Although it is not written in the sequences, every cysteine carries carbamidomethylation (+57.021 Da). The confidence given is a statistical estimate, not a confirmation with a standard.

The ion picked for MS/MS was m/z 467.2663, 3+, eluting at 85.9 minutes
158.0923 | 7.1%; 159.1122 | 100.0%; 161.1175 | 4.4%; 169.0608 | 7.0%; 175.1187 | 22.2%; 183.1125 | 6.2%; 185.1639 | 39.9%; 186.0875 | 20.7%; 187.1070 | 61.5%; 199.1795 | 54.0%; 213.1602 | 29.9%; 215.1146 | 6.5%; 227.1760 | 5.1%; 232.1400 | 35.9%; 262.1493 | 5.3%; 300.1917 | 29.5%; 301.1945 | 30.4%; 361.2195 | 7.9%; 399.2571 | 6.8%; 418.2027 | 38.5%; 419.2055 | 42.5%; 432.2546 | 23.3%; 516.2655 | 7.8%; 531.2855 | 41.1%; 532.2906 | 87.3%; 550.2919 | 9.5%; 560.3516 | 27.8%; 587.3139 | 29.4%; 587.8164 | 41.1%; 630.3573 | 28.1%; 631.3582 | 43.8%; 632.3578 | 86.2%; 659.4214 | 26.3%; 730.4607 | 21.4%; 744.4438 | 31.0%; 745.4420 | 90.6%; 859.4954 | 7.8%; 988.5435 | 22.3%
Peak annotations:
m/z 175.1187: y1
m/z 262.1493: y2
m/z 361.2195: y3
m/z 432.2546: y4
m/z 560.3516: y5
m/z 659.4214: y6
m/z 730.4607: y7
m/z 859.4954: y8
m/z 988.5435: y9
m/z 587.3139: y11^2+
m/z 227.1760: b2
m/z 158.0923: y1-NH3
m/z 550.2919: y10-NH3^2+
m/z 199.1795: a2
m/z 587.8164: y11^2+ isotope
Candidates, best first:
* LIGQEEAVKAVSR, probability 99%
Calculated mass: 1398.7831 Da; Mass error: -4.3 ppm; Cleavages seen: 10 of 12; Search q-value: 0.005

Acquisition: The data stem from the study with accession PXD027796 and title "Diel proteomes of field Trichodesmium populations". Experimental condition: organism: Trichodesmium; material: colonies of mixed morphology; setting: open ocean surface, subtropical Atlantic; extract: SDS protein extract, tryptic digest. Digestion protease: trypsin. Data were collected on Q Exactive HF.